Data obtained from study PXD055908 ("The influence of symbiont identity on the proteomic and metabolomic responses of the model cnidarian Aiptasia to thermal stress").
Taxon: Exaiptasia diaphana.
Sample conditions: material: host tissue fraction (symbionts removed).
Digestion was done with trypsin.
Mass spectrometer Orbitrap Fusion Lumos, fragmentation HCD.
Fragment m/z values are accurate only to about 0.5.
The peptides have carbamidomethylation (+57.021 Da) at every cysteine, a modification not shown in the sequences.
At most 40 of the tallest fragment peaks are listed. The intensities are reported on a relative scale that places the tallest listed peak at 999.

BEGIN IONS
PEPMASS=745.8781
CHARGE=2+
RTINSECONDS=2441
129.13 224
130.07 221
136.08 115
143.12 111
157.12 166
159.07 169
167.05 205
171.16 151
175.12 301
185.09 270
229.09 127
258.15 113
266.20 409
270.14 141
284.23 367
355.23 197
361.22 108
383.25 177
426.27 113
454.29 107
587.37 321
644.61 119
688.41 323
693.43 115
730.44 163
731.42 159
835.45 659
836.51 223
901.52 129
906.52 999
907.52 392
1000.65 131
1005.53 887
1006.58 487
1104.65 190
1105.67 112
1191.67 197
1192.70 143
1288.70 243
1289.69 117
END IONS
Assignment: TTPSVVAFTPEGER (confidence 99%)
PTMs: none
Chemical formula: C65H103N17O23
Share of listed intensity explained: 62%
Bond coverage: 9 of 13
Organism: Exaiptasia diaphana
Measured neutral mass: 1489.742 Da
Peaks accounted for: {"y1-H2O": 157.12, "y1 or a2": 175.12, "b2-H2O": 185.09, "y3": 361.22, "y5": 587.37, "y6": 688.41, "y7": 835.45, "y7 iso1": 836.51, "y8": 906.52, "y8 iso1": 907.52, "y9": 1005.53, "y9 iso1": 1006.58, "y10": 1104.65, "y10 iso1": 1105.67, "y11": 1191.67, "y11 iso1": 1192.70, "y12": 1288.70, "y12 iso1": 1289.69}